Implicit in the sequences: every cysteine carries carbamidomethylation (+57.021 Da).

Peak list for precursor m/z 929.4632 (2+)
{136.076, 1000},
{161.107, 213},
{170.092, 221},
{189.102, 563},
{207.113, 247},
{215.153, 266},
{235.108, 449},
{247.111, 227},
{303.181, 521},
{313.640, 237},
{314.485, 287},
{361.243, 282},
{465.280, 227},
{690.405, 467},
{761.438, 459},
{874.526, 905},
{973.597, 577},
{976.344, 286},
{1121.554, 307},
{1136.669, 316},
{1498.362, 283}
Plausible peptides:
#1 YANDEEYVLASEITIK (confidence 90%)
Mods: none; Mass error: +4.0 ppm; Explained intensity: 56%; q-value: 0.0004; From protein: Plastid lipid-associated protein/fibrillin conserved domain-containing protein (LOC112275294, A9RJA2); Position in protein: 266-281; Organism: Physcomitrium patens; Stretches of unproven order: Y1-A2, N3-E6, S11-I13, T14-K16
Peak assignments:
361.24 y3 +TIK
690.41 y6 +SEI
761.44 y7 +A
874.53 y8 +L
973.60 y9 +V
1136.67 y10 +Y
235.11 b2 +YA
207.11 a2
136.08 Y immonium

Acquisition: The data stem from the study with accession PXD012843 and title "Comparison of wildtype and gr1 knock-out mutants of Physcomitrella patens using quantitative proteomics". Sample source (organism): Physcomitrium patens. Recorded for this sample: material: protonema; treatment: low light; mixed genotypes: wild type background (plastid roGFP2 sensor line) and gr1 knockout. The peptides result from digestion with trypsin. Peptides were fragmented with HCD and the spectra were recorded on Q Exactive.